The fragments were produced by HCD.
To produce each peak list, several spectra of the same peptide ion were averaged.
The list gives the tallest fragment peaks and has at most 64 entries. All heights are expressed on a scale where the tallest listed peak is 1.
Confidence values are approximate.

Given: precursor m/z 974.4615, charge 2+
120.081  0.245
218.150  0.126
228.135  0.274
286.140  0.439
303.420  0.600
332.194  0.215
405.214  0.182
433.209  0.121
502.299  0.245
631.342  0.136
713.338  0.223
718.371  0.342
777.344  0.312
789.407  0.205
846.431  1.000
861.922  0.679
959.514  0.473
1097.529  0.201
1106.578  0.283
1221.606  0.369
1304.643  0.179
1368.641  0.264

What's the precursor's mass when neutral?
First m/z − 1.00728, then × 2: 1946.908 Da.

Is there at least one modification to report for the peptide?
Yes: oxidation on M6.

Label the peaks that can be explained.
y2 +AK (218.150), y3 +N (332.194), y5 +GL (502.299), y6 +E (631.342), y7 +S (718.371), y8 +A (789.407), y9 +G (846.431), y10 +L (959.514), y11 +F (1106.578), y12 +D (1221.606), y13 +M[Oxidation] (1368.641), b3 +VAD (286.140), b4 +F (433.209), y13-CH4SO (1304.643), a4 (405.214), int(LN) (228.135), imm F (120.081)

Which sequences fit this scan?
VADFFM[Oxidation]DFLGASEGLNAK
Confidence: 99%